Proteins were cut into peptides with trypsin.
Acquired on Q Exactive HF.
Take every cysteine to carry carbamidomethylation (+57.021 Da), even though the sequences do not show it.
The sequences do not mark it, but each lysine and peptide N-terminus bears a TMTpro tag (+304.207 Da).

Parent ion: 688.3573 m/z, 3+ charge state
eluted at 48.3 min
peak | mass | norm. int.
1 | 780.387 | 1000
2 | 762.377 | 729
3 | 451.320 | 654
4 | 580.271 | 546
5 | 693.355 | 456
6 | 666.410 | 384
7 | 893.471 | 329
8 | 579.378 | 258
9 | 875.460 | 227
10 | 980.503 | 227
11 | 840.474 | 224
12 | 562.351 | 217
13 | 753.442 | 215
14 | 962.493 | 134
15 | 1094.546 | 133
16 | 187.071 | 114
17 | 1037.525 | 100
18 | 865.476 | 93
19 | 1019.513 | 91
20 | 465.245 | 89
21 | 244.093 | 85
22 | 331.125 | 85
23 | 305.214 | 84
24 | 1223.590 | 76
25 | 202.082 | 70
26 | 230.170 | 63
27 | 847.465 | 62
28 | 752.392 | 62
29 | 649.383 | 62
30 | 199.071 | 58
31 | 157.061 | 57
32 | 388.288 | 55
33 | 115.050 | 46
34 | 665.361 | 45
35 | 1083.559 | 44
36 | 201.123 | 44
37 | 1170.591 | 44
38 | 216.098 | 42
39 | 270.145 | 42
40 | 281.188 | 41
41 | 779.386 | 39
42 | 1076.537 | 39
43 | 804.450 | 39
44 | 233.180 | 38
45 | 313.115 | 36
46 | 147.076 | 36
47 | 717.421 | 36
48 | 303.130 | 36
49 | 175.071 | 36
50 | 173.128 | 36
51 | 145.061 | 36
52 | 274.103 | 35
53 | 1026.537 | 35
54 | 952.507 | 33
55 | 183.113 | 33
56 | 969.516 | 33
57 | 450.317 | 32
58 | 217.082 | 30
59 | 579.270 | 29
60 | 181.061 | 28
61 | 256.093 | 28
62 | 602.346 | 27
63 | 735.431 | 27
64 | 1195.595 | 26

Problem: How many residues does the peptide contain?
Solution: 14 amino acid residues.

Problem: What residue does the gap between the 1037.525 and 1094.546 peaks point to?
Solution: Gap: 57.021 | Match: glycine (G) | Residue mass: 57.021

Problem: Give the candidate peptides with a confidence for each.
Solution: CDLSLSGGESSSQK
Confidence: 99%
Alternative assignments: none

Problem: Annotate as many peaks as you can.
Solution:
y1 451.320
y2 579.378
y3 666.410
y4 753.442
y5 840.474
y6 969.516
y7 1026.537
y8 1083.559
y9 1170.591
b1 465.245
b2 580.271
b3 693.355
b4 780.387
b5 893.471
b6 980.503
b7 1037.525
b8 1094.546
b9 1223.590
y2-NH3 562.351
y3-NH3 649.383
y4-H2O 735.431
b4-H2O 762.377
b5-H2O 875.460
b6-H2O 962.493
b7-H2O 1019.513
b8-H2O 1076.537
a3 665.361
a4 752.392
a5 865.476
a6 952.507
a9 1195.595
int(GG) 115.050
int(SG) 145.061
int(SS-CO) 147.076
int(SS-H2O) 157.061
int(LS-CO) 173.128
int(SS) 175.071
int(LS-H2O) 183.113
int(GE) 187.071
int(ES-H2O) 199.071
int(LS) 201.123
int(SGG) 202.082
int(SQ) 216.098
int(ES) 217.082
int(GGE) 244.093
int(GES-H2O) 256.093
int(GES) 274.103
int(SSQ) 303.130
int(SGGE) 331.125
cleaved tag 305.214

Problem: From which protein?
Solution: Damage-control phosphatase ARMT1 (Armt1, Q6AYT5), residues 193 to 206.

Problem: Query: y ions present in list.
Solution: y1, y2, y3, y4, y5, y6, y7, y8 and y9.

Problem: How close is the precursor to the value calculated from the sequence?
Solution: The computed m/z is 688.3572; the error is therefore +0.1 ppm.